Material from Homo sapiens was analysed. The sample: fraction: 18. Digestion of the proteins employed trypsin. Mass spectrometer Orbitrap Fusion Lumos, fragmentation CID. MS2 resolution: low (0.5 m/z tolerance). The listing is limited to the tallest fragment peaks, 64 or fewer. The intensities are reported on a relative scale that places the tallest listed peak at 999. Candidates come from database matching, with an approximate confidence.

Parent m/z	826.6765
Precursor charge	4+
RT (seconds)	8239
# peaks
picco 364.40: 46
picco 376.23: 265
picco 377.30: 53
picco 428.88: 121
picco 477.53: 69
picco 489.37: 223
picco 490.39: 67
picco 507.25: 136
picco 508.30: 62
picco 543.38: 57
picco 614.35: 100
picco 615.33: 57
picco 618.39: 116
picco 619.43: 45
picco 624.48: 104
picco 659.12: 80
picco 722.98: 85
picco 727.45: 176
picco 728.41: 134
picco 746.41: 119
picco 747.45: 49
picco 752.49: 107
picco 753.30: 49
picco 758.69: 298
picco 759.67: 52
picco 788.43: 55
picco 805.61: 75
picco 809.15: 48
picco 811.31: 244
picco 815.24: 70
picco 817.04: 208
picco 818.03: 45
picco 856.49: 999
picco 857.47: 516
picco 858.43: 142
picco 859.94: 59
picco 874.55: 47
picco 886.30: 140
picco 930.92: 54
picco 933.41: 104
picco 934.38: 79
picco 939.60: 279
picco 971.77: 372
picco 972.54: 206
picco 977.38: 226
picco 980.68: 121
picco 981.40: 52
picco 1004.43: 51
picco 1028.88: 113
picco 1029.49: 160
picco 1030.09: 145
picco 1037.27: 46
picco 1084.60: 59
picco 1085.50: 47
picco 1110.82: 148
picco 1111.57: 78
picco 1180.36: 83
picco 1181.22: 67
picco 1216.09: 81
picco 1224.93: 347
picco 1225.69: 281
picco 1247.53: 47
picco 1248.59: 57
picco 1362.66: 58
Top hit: [TMT6plex]-ALEALEPMYDPDTLAQDANAAQQELK[TMT6plex]
Est. probability: 0.99
Theoretical neutral mass: 3302.6746 Da
Precursor error: +0.7 ppm
Backbone bonds with an ion: 15 of 25
From protein: General transcription factor 3C polypeptide 3 (GTF3C3, Q9Y5Q9)
Species: Homo sapiens
Fragment annotation: 376.23 y1, 377.30 y1 13C, 428.88 b6(2+) or y5-H2O(2+), 489.37 y2, 490.39 y2 13C, 543.38 b3, 614.35 b4, 618.39 y3, 619.43 y3 13C, 624.48 b9(2+), 659.12 y10(2+), 722.98 y11(2+), 727.45 b5, 746.41 y4, 747.45 y4 13C, 856.49 b6, 857.47 b6 13C, 874.55 y5, 971.77 y16(2+), 1029.49 y17(2+), 1084.60 b8, 1085.50 b8 13C, 1110.82 y18(2+), 1180.36 b20(2+), 1224.93 y20(2+), 1247.53 b9, 1362.66 b10